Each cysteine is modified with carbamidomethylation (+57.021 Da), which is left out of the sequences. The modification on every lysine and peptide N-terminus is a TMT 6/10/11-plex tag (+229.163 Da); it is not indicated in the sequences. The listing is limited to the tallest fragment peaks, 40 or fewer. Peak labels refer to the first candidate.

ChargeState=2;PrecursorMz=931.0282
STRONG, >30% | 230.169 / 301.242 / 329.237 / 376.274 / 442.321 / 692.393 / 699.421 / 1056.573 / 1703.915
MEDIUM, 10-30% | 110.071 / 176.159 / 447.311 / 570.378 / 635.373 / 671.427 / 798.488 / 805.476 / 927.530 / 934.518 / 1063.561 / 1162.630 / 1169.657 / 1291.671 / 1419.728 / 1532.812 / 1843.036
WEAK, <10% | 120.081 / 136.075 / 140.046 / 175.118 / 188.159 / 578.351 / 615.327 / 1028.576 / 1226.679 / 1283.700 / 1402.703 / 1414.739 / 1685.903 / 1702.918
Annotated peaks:
376.27 → y1
447.31 → y2
578.35 → y3
635.37 → y4
692.39 → y5
805.48 → y6
934.52 → y7
1063.56 → y8
1162.63 → y9
1291.67 → y10
1419.73 → y11
1532.81 → y12
329.24 → b1
442.32 → b2
570.38 → b3
699.42 → b4
798.49 → b5
927.53 → b6
1056.57 → b7
1169.66 → b8
1226.68 → b9
1283.70 → b10
1414.74 → b11
1402.70 → y11-NH3
301.24 → a1
671.43 → a4
1028.58 → a7
230.17 → whole tag
Leading candidate: VIQEVEELGGMAK
Estimated confidence: 0.99
Modifications: only the fixed ones | Formula: C76[13C]8H143N17[15N]2O25S | Intensity explained: 84% | Backbone bonds with an ion: 12 of 12 | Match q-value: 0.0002 | Source protein: methylmalonyl-CoA mutase (NEMVEDRAFT_v1g238314, A7RHJ6) | Neutral mass: 1860.042 Da

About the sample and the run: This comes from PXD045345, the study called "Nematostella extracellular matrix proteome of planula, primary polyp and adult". The sample was taken from Nematostella vectensis. Experimental condition: material: decellularized mesoglea (extracellular matrix). Digestion enzyme: trypsin. Data acquired on Q Exactive.